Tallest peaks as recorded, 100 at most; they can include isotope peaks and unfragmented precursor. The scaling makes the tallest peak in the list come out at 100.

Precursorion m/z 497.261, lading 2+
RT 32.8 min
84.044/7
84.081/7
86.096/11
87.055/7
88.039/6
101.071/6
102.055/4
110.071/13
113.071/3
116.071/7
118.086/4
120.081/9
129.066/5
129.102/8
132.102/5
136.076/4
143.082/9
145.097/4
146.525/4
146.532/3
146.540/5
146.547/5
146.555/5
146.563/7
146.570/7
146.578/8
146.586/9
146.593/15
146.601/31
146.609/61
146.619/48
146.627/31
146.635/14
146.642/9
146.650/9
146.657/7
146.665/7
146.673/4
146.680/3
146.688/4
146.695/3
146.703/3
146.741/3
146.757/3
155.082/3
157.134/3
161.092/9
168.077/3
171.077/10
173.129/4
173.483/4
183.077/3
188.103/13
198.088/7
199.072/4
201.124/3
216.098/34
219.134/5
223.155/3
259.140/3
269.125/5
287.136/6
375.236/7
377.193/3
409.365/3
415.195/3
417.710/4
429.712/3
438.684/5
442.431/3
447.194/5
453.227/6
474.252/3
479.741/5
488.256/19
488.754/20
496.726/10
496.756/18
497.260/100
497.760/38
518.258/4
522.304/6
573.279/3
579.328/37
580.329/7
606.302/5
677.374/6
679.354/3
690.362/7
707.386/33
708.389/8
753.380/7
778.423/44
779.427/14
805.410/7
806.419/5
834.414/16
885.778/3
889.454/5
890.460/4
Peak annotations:
497.260,precursor(2+)
778.423,y7
497.760,precursor(2+) 13C
579.328,y5
216.098,b2
707.386,y6
488.754,precursor-H2O(2+) 13C
488.256,precursor-H2O(2+)
779.427,y7 13C
188.103,a2
120.081,immonium F
708.389,y6 13C
580.329,y5 13C
690.362,y6-NH3
87.055,a1
375.236,y3
84.044,immonium Q-NH3
198.088,b2-H2O
287.136,b3
101.071,immonium Q
522.304,y4
269.125,b3-H2O
219.134,y2
118.086,y1
199.072,b2-NH3
259.140,a3
415.195,b4
201.124,y2-H2O
429.712,b8-H2O(2+)
Ranking: {"NTAQGFRTV": "very strong, 99%"}
PTMs: none
Formula: C42H68N14O14
Intensity explained: 45%
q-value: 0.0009
Taxon: Homo sapiens

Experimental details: Source species: Homo sapiens. Sample details: run type: fraction series; strain: SK-N-MC expressing HLA-A*02:01; material: cells; health: Ewing sarcoma; treatment: interferon gamma; dose: 100 IU/mL; time: 24 h; extract: HLA class I peptides (bb7.2 immunoprecipitation); fraction: 2. The samples were not digested with a protease. Spectra from Orbitrap Fusion, fragmentation method HCD.